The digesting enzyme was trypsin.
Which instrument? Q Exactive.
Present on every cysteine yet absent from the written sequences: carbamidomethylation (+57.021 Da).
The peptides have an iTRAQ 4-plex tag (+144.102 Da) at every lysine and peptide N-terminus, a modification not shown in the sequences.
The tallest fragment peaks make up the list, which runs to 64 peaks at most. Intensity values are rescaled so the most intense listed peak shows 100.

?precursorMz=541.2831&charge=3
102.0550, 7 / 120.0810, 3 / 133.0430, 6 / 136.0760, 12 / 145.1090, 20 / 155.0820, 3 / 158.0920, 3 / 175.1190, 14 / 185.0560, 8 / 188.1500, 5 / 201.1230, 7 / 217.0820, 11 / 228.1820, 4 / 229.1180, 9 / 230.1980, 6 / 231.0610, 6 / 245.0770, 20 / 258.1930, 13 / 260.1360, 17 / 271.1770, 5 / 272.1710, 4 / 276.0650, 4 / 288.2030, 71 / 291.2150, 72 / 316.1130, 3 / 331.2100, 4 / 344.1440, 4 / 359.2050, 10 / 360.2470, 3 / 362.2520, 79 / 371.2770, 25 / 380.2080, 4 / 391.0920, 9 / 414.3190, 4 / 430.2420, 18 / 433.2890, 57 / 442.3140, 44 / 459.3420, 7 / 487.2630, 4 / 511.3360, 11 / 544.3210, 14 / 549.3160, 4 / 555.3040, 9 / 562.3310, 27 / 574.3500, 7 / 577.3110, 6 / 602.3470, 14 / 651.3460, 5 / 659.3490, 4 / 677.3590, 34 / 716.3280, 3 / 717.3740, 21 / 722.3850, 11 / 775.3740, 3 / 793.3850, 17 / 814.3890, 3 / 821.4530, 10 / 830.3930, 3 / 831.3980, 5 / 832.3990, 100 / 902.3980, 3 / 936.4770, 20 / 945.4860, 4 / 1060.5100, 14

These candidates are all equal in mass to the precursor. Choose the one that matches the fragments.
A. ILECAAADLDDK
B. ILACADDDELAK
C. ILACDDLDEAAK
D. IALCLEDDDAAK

Answer: C
How many b and y ions match? 3 for A, 6 for B, 13 for C and 6 for D.

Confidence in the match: 99%
Annotation:
- 102.0550: Imm-E
- 133.0430: Imm-C(cam)
- 145.1090: whole tag
- 201.1230: DL-CO internal
- 217.0820: DE-CO internal
- 229.1180: DL internal
- 230.1980: a1+
- 231.0610: DD internal
- 245.0770: DE internal
- 258.1930: b1+
- 276.0650: CD internal
- 291.2150: y1+
- 316.1130: DEA internal
- 344.1440: DDL internal
- 362.2520: y2+
- 371.2770: b2+
- 391.0920: CDD internal
- 414.3190: a3+
- 433.2890: y3+
- 442.3140: b3+
- 544.3210: y4-H2O+
- 562.3310: y4+
- 574.3500: a4+
- 602.3470: b4+
- 659.3490: y5-H2O+
- 677.3590: y5+
- 717.3740: b5+
- 814.3890: b6-H2O+
- 832.3990: b6+
- 945.4860: b7+
- 1060.5100: b8+